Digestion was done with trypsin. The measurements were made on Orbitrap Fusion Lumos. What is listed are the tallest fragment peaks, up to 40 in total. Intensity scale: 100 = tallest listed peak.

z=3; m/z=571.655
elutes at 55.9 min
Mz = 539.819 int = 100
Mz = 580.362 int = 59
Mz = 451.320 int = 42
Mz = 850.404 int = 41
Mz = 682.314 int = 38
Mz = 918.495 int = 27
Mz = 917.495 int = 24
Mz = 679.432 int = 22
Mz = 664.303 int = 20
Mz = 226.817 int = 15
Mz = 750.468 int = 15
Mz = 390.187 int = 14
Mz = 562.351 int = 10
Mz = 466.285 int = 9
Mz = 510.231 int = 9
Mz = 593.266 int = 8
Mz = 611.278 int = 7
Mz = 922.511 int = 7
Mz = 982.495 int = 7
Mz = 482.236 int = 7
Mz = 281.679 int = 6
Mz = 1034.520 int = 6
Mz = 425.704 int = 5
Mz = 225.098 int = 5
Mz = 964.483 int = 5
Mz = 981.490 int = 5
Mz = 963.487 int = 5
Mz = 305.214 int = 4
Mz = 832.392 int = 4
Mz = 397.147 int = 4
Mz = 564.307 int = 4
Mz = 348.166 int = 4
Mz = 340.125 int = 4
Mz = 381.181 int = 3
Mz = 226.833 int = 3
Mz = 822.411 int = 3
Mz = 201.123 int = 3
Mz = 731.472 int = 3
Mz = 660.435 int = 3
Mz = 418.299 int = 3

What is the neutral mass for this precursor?
1711.943 Da, from (m/z − 1.00728) × 3.

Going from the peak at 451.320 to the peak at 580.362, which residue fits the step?
Observed difference: 129.042. Matching residue: glutamate (E). Residue mass: 129.043.

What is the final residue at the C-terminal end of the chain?
K, that is, lysine.

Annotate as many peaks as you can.
451.320 is y1 | 580.362 is y2 | 679.432 is y3 | 750.468 is y4 | 225.098 is b2 | 340.125 is b3 | 397.147 is b4 | 510.231 is b5 | 611.278 is b6 | 682.314 is b7 | 390.187 is b8 2+ | 850.404 is b9 | 425.704 is b9 2+ | 963.487 is b10 | 1034.520 is b11 | 562.351 is y2-H2O | 281.679 is y2-H2O 2+ | 593.266 is b6-H2O | 664.303 is b7-H2O | 381.181 is b8-H2O 2+ | 832.392 is b9-H2O | 482.236 is a5 | 822.411 is a9 | 305.214 is cleaved tag | 964.483 is b10 13C

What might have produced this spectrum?
SHDGLTAPAIAVEK(+304.21)
Assignment confidence: firm

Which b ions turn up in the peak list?
b2, b3, b4, b5, b6, b7, b8, b9, b10 and b11.

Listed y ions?
y1, y2, y3 and y4.

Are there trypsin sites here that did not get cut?
Zero.

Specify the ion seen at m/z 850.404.
The ion at m/z 850.404 is b9, corresponding to the first 9 residues (SHDGLTAPA), charge 1+.